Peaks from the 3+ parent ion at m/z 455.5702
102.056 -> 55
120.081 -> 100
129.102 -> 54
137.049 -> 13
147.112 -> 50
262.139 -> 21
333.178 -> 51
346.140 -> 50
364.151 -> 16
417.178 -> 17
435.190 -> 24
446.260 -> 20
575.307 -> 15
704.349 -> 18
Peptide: ESFAIIEELADK [99%]
Modifications: none
Formula: C61H97N13O22
Intensity explained: 97%
Source protein: Electron transfer flavoprotein subunit alpha (etfA, P38974)
Protein positions: 207-218
Explained peaks:
102.06  a1
120.08  immonium F
129.10  y1-H2O
147.11  y1
262.14  y2
333.18  y3
346.14  b3-H2O
364.15  b3
417.18  b4-H2O
435.19  b4
446.26  y4
575.31  y5
704.35  y6

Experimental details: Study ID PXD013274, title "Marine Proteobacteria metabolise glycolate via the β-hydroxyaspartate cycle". The sample was prepared from Paracoccus denitrificans PD1222. Experimental condition: strain: PD1222; material: cells; time: mid-exponential phase; extract: SDS lysate, tryptic peptides (SP3). The protease used was trypsin. MS instrument: Q Exactive.